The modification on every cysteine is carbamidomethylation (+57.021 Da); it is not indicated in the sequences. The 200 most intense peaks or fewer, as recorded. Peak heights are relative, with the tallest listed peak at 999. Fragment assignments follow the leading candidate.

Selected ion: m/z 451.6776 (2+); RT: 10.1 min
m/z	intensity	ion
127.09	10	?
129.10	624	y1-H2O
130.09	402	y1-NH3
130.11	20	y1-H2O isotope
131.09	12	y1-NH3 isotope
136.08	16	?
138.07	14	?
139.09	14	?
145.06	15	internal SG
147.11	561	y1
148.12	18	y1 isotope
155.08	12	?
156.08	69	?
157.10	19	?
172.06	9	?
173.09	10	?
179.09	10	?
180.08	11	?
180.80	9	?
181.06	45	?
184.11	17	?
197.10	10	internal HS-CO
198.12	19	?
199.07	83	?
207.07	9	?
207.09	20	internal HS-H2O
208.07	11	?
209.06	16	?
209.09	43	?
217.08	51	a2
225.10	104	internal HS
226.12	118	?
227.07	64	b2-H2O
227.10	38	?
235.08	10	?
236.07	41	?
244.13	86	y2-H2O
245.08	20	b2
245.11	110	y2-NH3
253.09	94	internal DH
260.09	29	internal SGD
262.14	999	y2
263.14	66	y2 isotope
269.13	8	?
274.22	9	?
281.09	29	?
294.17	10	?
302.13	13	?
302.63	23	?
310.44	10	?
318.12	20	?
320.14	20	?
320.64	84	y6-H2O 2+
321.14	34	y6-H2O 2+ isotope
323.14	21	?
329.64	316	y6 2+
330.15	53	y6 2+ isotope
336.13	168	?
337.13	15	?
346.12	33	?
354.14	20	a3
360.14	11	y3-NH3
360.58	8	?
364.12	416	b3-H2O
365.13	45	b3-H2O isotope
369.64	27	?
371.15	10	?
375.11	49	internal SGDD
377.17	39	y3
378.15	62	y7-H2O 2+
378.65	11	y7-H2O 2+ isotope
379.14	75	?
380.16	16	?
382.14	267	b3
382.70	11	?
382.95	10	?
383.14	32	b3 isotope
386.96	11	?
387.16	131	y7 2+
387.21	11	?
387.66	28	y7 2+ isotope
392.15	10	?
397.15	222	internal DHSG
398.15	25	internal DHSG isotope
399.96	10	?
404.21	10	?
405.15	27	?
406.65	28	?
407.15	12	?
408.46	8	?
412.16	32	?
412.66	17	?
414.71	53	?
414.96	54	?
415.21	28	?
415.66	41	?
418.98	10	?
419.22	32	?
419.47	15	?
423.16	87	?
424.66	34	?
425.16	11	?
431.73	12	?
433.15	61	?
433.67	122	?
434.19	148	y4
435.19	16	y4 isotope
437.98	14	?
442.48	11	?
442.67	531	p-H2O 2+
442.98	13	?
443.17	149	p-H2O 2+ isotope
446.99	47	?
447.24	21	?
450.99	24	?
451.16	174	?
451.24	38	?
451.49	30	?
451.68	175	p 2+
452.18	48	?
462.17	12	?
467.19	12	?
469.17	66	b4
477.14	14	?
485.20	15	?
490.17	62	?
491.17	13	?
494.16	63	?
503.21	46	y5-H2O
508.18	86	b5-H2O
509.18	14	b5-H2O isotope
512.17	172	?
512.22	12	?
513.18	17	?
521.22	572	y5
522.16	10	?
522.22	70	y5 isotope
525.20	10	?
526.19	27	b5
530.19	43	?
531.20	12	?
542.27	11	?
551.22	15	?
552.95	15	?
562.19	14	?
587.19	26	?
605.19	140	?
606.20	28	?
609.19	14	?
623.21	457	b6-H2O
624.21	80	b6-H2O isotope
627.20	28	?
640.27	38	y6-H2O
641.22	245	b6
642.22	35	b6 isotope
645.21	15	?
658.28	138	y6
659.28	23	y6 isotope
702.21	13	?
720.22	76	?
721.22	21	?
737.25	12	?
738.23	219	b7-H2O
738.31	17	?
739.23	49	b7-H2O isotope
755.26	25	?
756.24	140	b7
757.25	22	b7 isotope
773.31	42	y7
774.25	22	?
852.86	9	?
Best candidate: EDHSGDDK, confident, 99%
Calculated monoisotopic mass: 901.3414 Da
Intensity explained: 72%
Cleavages seen: 7 of 7
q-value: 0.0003
Specificity: one end was not made by the enzyme

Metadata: Digestion enzyme: trypsin. The fragmentation method was HCD, and the measurements were made on Orbitrap Exploris 480.